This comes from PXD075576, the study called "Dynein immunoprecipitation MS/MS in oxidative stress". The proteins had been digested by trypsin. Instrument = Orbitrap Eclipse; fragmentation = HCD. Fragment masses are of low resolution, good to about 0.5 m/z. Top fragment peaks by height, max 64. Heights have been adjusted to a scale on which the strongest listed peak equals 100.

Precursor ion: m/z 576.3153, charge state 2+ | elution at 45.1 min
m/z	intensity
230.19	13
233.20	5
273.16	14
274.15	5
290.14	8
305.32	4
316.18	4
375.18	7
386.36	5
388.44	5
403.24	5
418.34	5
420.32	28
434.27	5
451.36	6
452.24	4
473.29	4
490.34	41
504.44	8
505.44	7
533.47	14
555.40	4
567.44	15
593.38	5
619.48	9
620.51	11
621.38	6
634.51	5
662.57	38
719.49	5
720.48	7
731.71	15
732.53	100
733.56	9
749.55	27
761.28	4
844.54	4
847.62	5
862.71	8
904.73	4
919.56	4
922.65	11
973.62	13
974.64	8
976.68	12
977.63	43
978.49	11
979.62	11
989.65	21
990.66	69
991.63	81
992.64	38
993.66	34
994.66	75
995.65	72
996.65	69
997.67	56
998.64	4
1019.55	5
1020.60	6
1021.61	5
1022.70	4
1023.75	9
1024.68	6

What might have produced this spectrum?
[TMTpro]-DLESLDR
Assignment confidence: high

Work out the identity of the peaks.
{"290.14": "y2", "403.24": "y3", "490.34": "y4", "619.48": "y5", "732.53": "y6", "420.32": "b1", "533.47": "b2", "662.57": "b3", "749.55": "b4", "862.71": "b5", "977.63": "b6", "273.16": "y2-NH3", "386.36": "y3-NH3", "473.29": "y4-NH3", "844.54": "b5-H2O", "634.51": "a3", "567.44": "precursor-H2O^2+", "733.56": "y6 isotope", "978.49": "b6 isotope"}

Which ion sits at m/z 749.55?
Ion: b4. m/z: 749.55. Corresponds to the first 4 residues (DLES), charge 1+.

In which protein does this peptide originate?
Laminin subunit beta-3 (LAMB3, Q13751), residues 681 to 687.

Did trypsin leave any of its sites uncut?
Zero missed sites.